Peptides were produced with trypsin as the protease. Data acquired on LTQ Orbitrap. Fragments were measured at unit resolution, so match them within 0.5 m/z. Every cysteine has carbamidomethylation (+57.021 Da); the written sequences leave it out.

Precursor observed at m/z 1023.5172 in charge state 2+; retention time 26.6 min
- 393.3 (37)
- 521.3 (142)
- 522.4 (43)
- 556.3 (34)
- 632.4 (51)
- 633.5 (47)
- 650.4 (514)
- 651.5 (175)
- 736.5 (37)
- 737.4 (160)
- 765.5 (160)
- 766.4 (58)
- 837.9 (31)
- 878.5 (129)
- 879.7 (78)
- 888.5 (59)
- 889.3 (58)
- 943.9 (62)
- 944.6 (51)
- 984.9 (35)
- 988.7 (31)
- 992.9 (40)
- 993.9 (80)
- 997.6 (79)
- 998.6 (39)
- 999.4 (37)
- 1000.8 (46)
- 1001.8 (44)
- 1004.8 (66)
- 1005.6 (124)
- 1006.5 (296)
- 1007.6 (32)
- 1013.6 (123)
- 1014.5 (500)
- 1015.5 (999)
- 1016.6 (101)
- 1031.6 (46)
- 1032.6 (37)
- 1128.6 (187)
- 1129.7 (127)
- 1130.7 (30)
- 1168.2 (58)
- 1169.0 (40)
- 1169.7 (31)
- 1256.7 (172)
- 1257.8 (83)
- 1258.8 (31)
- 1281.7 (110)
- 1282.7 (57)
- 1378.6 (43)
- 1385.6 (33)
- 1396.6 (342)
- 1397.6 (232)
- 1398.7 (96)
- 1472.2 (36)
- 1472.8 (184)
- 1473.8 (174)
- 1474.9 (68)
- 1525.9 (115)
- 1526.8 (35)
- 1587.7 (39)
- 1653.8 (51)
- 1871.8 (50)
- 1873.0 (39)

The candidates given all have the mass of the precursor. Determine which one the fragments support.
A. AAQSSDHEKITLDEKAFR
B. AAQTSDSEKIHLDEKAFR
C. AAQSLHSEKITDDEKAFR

Chosen: B (AAQTSDSEKIHLDEKAFR). Matched fragment ions of the b and y series: 12 for A, 21 for B and 10 for C.

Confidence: 99%
Matched peaks:
- y3, 393.3
- y4, 521.3
- y4 M+1, 522.4
- b6-H2O, 556.3
- y5-H2O, 632.4
- y5, 650.4
- y5 M+1, 651.5
- y12^2, 737.4
- y6, 765.5
- y6 M+1, 766.4
- y14^2, 837.9
- y7, 878.5
- y7 M+1, 879.7
- y15^2, 888.5
- y8-H2O, 997.6
- b10-H2O, 1013.6
- precursor-H2O^2, 1014.5
- y8, 1015.5
- y8 M+1, 1016.6
- b10, 1031.6
- b10 M+1, 1032.6
- y9, 1128.6
- y9 M+1, 1129.7
- y10, 1256.7
- y10 M+1, 1257.8
- b12, 1281.7
- b12 M+1, 1282.7
- b13-H2O, 1378.6
- b13, 1396.6
- b13 M+1, 1397.6
- y12, 1472.8
- y12 M+1, 1473.8
- b14, 1525.9
- b14 M+1, 1526.8
- y13, 1587.7
- b15, 1653.8
- b17, 1871.8
- b17 M+1, 1873.0